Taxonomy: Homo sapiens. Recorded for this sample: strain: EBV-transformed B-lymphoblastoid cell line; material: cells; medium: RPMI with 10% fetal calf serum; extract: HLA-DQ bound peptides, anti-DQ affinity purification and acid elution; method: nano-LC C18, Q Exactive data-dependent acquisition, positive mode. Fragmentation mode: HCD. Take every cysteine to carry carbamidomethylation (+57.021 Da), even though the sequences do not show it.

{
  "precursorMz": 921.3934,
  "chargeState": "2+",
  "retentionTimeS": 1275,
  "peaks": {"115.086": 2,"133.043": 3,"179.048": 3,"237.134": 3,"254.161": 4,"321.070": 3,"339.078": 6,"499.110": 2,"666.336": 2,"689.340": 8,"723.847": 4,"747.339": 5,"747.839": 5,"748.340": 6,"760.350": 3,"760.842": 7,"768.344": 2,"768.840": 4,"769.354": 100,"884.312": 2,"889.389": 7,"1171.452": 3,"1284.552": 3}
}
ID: [+42.0106]-M[+15.9949]DPRLSTVRQTCCC - firm, 99%
Elemental formula: C70H120N24O26S4
Bonds covered: 7 of 13
Precursor neutral mass: 1840.772 Da
Assigned peaks:
179.048  y1+ +C
339.078  y2+ +C
499.110  y3+ +C
884.312  y6+ +RQT
1171.452  y9+ +STV
1284.552  y10+ +L
769.354  y12++ +PR
321.070  y2-H2O+
760.350  y12-H2O++
760.842  y12-NH3++
889.389  parent-CH4SO++
254.161  int(PR)
133.043  imm(C(cam))